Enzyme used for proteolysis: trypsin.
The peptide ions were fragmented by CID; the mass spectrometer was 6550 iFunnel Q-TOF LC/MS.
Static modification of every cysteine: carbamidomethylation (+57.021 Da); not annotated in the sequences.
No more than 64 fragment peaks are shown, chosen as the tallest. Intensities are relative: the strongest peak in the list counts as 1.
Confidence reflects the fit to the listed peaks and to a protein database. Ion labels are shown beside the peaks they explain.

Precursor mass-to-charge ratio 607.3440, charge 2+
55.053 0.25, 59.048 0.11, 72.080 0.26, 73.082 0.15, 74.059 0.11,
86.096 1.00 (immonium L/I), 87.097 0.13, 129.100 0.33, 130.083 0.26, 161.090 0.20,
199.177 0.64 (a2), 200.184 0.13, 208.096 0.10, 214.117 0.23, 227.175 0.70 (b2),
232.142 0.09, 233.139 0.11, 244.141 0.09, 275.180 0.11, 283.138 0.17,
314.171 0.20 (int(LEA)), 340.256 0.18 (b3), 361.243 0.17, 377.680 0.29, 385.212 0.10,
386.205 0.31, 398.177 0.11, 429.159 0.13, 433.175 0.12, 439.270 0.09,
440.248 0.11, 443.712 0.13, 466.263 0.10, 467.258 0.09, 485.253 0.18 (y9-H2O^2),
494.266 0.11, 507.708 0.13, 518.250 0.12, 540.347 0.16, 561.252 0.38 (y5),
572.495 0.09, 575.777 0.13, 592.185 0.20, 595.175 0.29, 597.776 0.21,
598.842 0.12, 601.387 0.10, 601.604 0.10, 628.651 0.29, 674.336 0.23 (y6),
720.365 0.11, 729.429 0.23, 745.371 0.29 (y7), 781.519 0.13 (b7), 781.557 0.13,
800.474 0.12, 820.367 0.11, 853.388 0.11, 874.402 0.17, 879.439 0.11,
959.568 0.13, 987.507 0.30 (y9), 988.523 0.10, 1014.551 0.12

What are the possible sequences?
1. LILEAIKPSDD	90%

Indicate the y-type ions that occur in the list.
y5, y6, y7 and y9.

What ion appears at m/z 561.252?
mz=561.252; ion=y5; description=the last 5 residues (KPSDD), charge 1+